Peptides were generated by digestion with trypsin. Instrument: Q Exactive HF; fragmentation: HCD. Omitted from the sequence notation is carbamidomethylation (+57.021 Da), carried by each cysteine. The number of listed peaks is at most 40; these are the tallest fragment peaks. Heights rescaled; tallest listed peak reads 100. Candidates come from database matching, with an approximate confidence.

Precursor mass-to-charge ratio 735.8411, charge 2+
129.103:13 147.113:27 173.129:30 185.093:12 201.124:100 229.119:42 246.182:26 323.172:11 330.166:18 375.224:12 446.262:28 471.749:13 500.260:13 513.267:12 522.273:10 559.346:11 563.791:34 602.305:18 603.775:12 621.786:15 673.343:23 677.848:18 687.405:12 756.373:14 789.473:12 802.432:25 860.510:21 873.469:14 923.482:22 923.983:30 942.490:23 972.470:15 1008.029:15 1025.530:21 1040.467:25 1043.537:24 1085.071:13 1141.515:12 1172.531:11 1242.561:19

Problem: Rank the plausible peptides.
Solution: DITTS[Phospho]ADQIAEVK (very strong)

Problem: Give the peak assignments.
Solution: 129.10: y1-H2O, 147.11: y1, 201.12: a2, 229.12: b2, 246.18: y2, 330.17: b3, 375.22: y3, 446.26: y4, 471.75: y9-H3PO4 2+, 522.27: y10-H3PO4 2+, 559.35: y5, 621.79: y11 2+, 687.41: y6, 802.43: y7, 873.47: y8, 942.49: y9-H3PO4, 1040.47: y9, 1043.54: y10-H3PO4, 1141.52: y10, 1242.56: y11

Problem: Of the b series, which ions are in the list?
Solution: b2 and b3.

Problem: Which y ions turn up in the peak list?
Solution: y1, y2, y3, y4, y5, y6, y7, y8, y9, y10 and y11.

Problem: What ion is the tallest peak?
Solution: That's a2 at m/z 201.124, in other words the first 2 residues (DI), charge 1+, minus CO.

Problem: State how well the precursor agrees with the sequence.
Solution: The error is +1.8 ppm, given a calculated m/z of 735.8398.